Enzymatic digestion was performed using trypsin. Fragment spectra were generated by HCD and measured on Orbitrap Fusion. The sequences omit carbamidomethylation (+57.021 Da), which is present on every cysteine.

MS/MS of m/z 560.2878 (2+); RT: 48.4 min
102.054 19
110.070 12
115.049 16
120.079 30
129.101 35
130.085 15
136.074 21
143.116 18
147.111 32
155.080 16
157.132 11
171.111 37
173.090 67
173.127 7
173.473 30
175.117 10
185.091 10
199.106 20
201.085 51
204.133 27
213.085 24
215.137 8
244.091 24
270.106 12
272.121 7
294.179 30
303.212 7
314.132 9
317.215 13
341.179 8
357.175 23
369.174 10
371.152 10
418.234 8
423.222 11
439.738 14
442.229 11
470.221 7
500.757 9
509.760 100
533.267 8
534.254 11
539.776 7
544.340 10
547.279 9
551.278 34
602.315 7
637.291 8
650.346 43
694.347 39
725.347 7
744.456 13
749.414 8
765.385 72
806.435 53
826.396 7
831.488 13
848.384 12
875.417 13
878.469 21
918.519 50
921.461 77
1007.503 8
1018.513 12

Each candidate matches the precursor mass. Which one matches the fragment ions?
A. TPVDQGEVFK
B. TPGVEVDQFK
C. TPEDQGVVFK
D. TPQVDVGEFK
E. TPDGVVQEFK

Option E. The matched b and y ions number 7 for A, 8 for B, 7 for C, 9 for D and 14 for E.

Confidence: almost certain, 99%
Peaks accounted for:
509.760	y9++
921.461	y8
806.435	y7
650.346	y5
171.111	a2
129.101	y1-H2O
551.278	y4
147.111	y1
120.079	imm(F)
294.179	y2
213.085	internal PD
357.175	internal VQE
199.106	b2
102.054	imm(E)
130.085	y1-NH3
270.106	internal PDG
1018.513	y9
423.222	y3
442.229	a5
534.254	y4-NH3
371.152	b4
185.091	internal PD-CO
369.174	internal PDGV
500.757	y9-H2O++
314.132	b3
533.267	y4-H2O
749.414	y6
470.221	b5
272.121	internal DGV